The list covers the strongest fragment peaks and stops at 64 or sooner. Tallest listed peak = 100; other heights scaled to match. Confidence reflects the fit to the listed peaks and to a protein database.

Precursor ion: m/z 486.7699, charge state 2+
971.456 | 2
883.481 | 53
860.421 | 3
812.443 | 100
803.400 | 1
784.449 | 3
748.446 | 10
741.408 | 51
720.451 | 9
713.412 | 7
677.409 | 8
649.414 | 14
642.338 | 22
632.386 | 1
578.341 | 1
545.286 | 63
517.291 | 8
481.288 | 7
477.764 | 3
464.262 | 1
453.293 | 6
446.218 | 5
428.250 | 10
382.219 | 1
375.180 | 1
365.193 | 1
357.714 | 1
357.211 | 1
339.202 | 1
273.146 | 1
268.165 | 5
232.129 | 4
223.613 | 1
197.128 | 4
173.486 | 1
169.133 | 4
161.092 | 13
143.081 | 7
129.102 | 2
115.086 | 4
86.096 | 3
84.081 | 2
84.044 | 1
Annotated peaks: 161.092 -> y2 +AA | 232.129 -> y3 +A | 428.250 -> y5 +PV | 375.180 -> b3 +RM[+15.9949]A | 446.218 -> b4 +A | 545.286 -> b5 +V | 273.146 -> b5^2 | 642.338 -> b6 +P | 741.408 -> b7 +V | 812.443 -> b8 +A | 883.481 -> b9 +A | 143.081 -> y2-18 | 382.219 -> b4-64 | 481.288 -> b5-64 | 578.341 -> b6-64 | 677.409 -> b7-64 | 748.446 -> b8-64 | 517.291 -> a5 | 713.412 -> a7 | 784.449 -> a8 | 477.764 -> parent-18^2 | 169.133 -> internal VP-28 | 197.128 -> internal VP | 268.165 -> internal AVP | 339.202 -> internal AAVP
Likeliest peptide: RM[+15.9949]AAVPVAAA (confidence 99%)
Modified residues: oxidation on M2 | Precursor error: +3.1 ppm | Bonds covered: 7 of 9 | Neutral mass: 971.525 Da

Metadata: Derived from Homo sapiens. Conditions of this sample: run type: fraction series; strain: SK-N-MC expressing HLA-A*02:01; material: cells; health: Ewing sarcoma; treatment: untreated; extract: HLA class I peptides (bb7.2 immunoprecipitation); fraction: 4. Was there a digestion step? No, the peptides were measured without protease treatment. Instrument = Orbitrap Fusion.